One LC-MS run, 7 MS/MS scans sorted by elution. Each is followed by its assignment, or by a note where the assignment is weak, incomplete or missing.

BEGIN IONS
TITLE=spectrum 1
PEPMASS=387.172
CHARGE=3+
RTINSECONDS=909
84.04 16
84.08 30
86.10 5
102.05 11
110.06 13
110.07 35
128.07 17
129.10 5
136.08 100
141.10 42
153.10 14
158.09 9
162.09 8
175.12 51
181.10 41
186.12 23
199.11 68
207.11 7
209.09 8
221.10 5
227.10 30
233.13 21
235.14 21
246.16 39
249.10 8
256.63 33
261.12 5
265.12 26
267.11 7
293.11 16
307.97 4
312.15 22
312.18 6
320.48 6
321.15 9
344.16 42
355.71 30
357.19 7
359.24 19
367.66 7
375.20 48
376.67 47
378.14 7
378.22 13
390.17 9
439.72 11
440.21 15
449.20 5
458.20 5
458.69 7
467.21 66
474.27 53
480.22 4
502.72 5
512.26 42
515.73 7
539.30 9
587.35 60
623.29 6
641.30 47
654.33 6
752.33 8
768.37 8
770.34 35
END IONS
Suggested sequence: [Delta:H(2)C(2)]-EAYEEHEAR
Reliability: 0.90
Modified residues: an acetaldehyde adduct on the N-terminus
Calculated mass: 1158.4942 Da
Matched intensity: 60%
Protein match: Chromosome condensation protein dpy-27 (dpy-27, P48996)
Fragment annotation: Imm-E-H2O 84.04 | Imm-E 102.05 | Imm-H 110.07 | a(1) 128.07 | Imm-Y 136.08 | y(1)-NH3 158.09 | y(1) 175.12 | a(2) 199.11 | b(2)-H2O 209.09 | b(2) 227.10 | y(2) 246.16 | internal EH-H2O 249.10 | y(4) 2+ 256.63 | internal YE-CO 265.12 | internal EH 267.11 | internal YE 293.11 | y(5)-H2O 2+ 312.15 | y(5) 2+ 321.15 | y(3)-H2O 357.19 | y(3) 375.20 | y(6)-H2O 2+ 376.67 | b(3) 390.17 | y(7)-H2O 2+ 458.20 | y(7)-NH3 2+ 458.69 | y(7) 2+ 467.21 | y(8) 2+ 502.72 | y(4) 512.26 | y(5)-H2O 623.29 | y(5) 641.30 | y(6)-H2O 752.33 | y(6) 770.34

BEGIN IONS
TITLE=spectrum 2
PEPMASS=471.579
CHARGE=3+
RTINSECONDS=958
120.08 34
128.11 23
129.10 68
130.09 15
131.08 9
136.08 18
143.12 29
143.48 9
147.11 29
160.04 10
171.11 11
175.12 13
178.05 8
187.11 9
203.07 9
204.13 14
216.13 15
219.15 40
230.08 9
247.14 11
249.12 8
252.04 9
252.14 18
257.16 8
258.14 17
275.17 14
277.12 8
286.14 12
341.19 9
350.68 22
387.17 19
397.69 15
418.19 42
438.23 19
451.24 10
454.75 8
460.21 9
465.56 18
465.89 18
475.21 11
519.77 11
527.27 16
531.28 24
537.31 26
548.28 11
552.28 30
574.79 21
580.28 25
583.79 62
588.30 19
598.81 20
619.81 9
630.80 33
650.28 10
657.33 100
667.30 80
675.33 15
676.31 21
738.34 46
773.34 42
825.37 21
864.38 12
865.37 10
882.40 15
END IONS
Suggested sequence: VFEENEKPVH[Carbamidomethyl]K
Reliability: 0.75
Fragment annotation: Imm-F 120.08 | y(1)-H2O 129.10 | y(1)-NH3 130.09 | y(1) 147.11 | a(2) 219.15 | b(2) 247.14 | y(2) 341.19 | y(7) 2+ 454.75 | y(4) 537.31 | y(9)-H2O 2+ 574.79 | y(9) 2+ 583.79 | y(10) 2+ 657.33

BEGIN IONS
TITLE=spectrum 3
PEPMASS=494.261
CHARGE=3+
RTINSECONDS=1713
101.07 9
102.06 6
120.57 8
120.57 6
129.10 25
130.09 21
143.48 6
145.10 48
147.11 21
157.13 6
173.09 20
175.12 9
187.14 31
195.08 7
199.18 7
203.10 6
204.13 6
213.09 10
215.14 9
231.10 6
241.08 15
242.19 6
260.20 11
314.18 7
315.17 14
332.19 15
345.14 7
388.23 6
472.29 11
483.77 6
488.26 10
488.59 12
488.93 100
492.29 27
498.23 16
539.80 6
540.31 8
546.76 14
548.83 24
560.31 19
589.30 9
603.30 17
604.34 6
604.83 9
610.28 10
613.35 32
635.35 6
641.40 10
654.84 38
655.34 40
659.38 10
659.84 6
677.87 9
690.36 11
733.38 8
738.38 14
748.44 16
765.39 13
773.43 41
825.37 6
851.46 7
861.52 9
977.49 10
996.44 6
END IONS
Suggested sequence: not identified

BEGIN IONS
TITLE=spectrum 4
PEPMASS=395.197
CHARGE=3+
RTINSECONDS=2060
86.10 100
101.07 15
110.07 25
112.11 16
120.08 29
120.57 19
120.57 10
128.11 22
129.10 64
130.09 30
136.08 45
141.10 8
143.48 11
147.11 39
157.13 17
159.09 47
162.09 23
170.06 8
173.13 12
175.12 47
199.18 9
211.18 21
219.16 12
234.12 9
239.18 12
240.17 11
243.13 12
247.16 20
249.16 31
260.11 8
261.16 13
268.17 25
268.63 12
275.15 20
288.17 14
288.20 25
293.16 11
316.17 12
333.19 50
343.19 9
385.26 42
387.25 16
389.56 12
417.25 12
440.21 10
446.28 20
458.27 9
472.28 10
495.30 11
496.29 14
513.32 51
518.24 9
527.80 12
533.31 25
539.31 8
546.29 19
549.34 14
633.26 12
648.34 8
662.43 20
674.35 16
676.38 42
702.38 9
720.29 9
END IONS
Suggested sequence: [Acetyl]-IHQDDSLWK
Reliability: 0.90
Modified residues: acetylation on the N-terminus
Calculated mass: 1182.5669 Da
Matched intensity: 40%
Protein match: Condensin complex subunit 1 (dpy-28, Q9U2M1)
Fragment annotation: Imm-L/I 86.10 | Imm-Q 101.07 | Imm-H 110.07 | a(1) 128.11 | y(1)-H2O 129.10 | y(1)-NH3 130.09 | y(1) 147.11 | Imm-W 159.09 | b(4)-NH3 2+ 260.11 | b(4) 2+ 268.63 | b(2)-H2O 275.15 | b(2) 293.16 | y(2)-NH3 316.17 | y(2) 333.19 | y(3) 446.28 | b(4)-H2O 518.24 | y(4) 533.31 | b(5)-H2O 633.26 | y(5) 648.34 | b(6)-H2O 720.29

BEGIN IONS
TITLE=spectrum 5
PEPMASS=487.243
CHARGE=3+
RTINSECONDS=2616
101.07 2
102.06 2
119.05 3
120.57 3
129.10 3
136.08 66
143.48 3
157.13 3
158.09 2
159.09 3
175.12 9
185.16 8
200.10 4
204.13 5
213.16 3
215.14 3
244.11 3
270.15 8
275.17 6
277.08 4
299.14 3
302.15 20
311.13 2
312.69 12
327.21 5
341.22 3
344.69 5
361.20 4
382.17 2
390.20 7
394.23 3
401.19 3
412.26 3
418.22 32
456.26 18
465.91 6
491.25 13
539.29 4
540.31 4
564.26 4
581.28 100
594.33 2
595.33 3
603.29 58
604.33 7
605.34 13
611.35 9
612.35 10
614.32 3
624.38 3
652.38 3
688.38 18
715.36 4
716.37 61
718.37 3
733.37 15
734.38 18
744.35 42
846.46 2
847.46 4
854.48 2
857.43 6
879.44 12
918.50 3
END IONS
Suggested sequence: [Carbamidomethyl]-RLEM[Oxidation]IYYGWR
Reliability: 0.65
Fragment annotation: Imm-E 102.06 | Imm-Y 136.08 | y(1)-NH3 158.09 | Imm-W 159.09 | y(1) 175.12 | internal GW 244.11 | internal EM[Oxidation] 277.08 | b(4) 2+ 302.15 | b(2) 327.21 | y(2) 361.20 | y(3)-NH3 401.19 | y(3) 418.22 | b(3) 456.26 | precursor-CH4SO 3+ 465.91 | b(4)-CH4SO 539.29 | y(4)-NH3 564.26 | y(4) 581.28 | b(4) 603.29 | b(5)-CH4SO 652.38 | a(5) 688.38 | b(5) 716.37 | y(5) 744.35 | y(6) 857.43 | b(6) 879.44

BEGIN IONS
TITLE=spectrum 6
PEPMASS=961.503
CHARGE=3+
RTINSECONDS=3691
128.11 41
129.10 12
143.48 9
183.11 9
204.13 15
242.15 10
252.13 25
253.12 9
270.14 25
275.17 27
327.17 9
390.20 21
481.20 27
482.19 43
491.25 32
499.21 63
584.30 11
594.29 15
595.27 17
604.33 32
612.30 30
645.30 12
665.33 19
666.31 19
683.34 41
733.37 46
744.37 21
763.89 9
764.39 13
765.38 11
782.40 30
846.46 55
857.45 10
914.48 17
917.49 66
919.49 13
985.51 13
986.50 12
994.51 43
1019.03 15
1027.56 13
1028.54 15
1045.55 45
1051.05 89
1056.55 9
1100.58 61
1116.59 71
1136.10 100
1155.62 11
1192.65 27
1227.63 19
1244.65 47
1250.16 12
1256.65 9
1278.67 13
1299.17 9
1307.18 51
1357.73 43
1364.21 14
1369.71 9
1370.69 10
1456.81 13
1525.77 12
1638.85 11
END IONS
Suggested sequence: no reliable match

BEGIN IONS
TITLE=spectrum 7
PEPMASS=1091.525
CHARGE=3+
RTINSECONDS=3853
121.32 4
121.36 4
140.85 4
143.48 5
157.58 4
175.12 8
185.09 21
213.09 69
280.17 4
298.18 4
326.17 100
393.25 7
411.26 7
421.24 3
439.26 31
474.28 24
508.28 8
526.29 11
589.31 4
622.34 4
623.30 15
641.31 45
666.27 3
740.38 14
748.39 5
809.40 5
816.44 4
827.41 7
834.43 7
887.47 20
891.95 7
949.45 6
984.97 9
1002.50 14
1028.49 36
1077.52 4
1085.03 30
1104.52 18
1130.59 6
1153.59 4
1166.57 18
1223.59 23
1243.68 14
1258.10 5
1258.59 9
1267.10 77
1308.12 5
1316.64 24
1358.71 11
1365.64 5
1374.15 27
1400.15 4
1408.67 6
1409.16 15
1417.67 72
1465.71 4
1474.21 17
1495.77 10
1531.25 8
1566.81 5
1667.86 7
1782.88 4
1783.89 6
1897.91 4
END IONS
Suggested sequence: [Delta:H(2)C(2)]-ADLLSDVSNYISADDTAHDLKDANIDWLR
Reliability: 0.90
Modified residues: an acetaldehyde adduct on the N-terminus
Calculated mass: 3271.5633 Da
Matched intensity: 94%
Protein match: Condensin complex subunit dpy-26 (dpy-26, G5EGE9)
Fragment annotation: y(1) 175.12 | a(2) 185.09 | b(2) 213.09 | a(3) 298.18 | b(3) 326.17 | a(4) 411.26 | b(4)-H2O 421.24 | b(4) 439.26 | y(3) 474.28 | b(5)-H2O 508.28 | b(5) 526.29 | y(4) 589.31 | y(10) 2+ 622.34 | b(6)-H2O 623.30 | b(6) 641.31 | b(7) 740.38 | y(12) 2+ 748.39 | b(8)-H2O 809.40 | y(6) 816.44 | b(8) 827.41 | y(14) 2+ 834.43 | y(7) 887.47 | y(15) 2+ 891.95 | y(16) 2+ 949.45 | y(17) 2+ 984.97 | y(8) 1002.50 | y(18) 2+ 1028.49 | y(19) 2+ 1085.03 | b(10) 1104.52 | y(9) 1130.59 | y(20) 2+ 1166.57 | y(21) 2+ 1223.59 | y(10) 1243.68 | y(22)-H2O 2+ 1258.10 | y(22)-NH3 2+ 1258.59 | y(22) 2+ 1267.10 | y(23)-NH3 2+ 1308.12 | y(23) 2+ 1316.64 | y(11) 1358.71 | y(24)-NH3 2+ 1365.64 | y(24) 2+ 1374.15 | b(26) 2+ 1400.15 | y(25)-H2O 2+ 1408.67 | y(25)-NH3 2+ 1409.16 | y(25) 2+ 1417.67 | y(26) 2+ 1474.21 | y(12) 1495.77 | y(13) 1566.81 | y(14) 1667.86 | y(15) 1782.88 | y(15) isotope 1783.89 | y(16) 1897.91

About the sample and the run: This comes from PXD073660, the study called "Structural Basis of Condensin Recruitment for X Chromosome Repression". The sample was sourced from Caenorhabditis elegans. Sample details: treatment: BS3 cross-linking; dose: 0.5 mM BS3; extract: in-gel trypsin digest of cross-linked bands. The peptides result from digestion with trypsin. Which instrument? Orbitrap Ascend.